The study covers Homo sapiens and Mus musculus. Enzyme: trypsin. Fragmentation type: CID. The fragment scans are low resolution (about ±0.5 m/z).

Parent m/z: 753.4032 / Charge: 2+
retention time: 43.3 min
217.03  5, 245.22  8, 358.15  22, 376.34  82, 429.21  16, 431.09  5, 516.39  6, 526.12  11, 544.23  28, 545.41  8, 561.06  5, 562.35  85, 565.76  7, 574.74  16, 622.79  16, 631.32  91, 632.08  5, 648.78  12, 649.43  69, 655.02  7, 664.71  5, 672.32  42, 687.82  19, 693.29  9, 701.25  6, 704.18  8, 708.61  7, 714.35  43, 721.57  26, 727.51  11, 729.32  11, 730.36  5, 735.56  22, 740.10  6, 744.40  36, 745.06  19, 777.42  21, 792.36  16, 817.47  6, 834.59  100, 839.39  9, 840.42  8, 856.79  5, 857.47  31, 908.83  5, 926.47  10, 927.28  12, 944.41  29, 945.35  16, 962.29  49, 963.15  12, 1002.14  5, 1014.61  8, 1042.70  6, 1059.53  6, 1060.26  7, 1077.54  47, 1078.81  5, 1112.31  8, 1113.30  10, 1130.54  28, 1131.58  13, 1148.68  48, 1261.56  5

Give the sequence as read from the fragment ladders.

The 2+ precursor at m/z 753.4032 corresponds to a neutral mass of 1504.792 Da.

y-ion ladder, read starting at the C-terminus, from H2O plus a proton (19.018):
y1 376.34: +357.32 = K(+229.16)
y2 562.35: +186.01 = W
y3 649.43: +87.08 = S
y4 777.42: +127.99 = Q
y5 834.59: +57.17 = G
y7 1077.54: +242.95 = possibly D + Q, or E + N, or G + W, or R + S (order not shown)
y8 1148.68: +71.14 = A
y9 1261.56: +112.88 = L/I
What is left from the last y ion to MH+: 244.24 = possibly D + E, or F + P, or L/I + M, or M(+15.99) + P (order not shown)

Here is the b series, read from the N-terminus and starting from a proton (1.007):
b2 245.22: +244.21 = possibly D + E, or F + P, or L/I + M, or M(+15.99) + P (order not shown)
b3 358.15: +112.93 = L/I
b4 429.21: +71.06 = A
b5 544.23: +115.02 = D
b6 672.32: +128.09 = Q
b7 729.32: +57.00 = G
b8 857.47: +128.15 = Q
b9 944.41: +86.94 = S
b10 1130.54: +186.13 = W
MH+ minus water minus the last b ion: 357.25 = K(+229.16)

Combined: {244.21}LADQGQSWK[+229.1629]. These steps give only the mass of each gap. L = Leu or Ile.

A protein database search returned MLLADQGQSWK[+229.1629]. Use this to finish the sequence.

ML accounts for the 244.21 gap (calc. 244.125).
Calculated mass 1504.791 Da; observed 1504.792 Da.

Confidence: 99%
Annotated peaks:
y1 +K[+229.1629]	376.34
y2 +W	562.35
y3 +S	649.43
y4 +Q	777.42
y5 +G	834.59
y7 +DQ	1077.54
y8 +A	1148.68
y8^2	574.74
y9 +L	1261.56
y10^2 +L	687.82
b2 +ML	245.22
b3 +L	358.15
b4 +A	429.21
b5 +D	544.23
b6 +Q	672.32
b7 +G	729.32
b8 +Q	857.47
b9 +S	944.41
b10 +W	1130.54
y5-NH3	817.47
y7-H2O	1059.53
b8-H2O	839.39
b9-H2O	926.47
a2	217.03
y9^2 or y3-H2O	631.32
precursor-H2O^2	744.40
b7 iso1	730.36
b9 iso1	945.35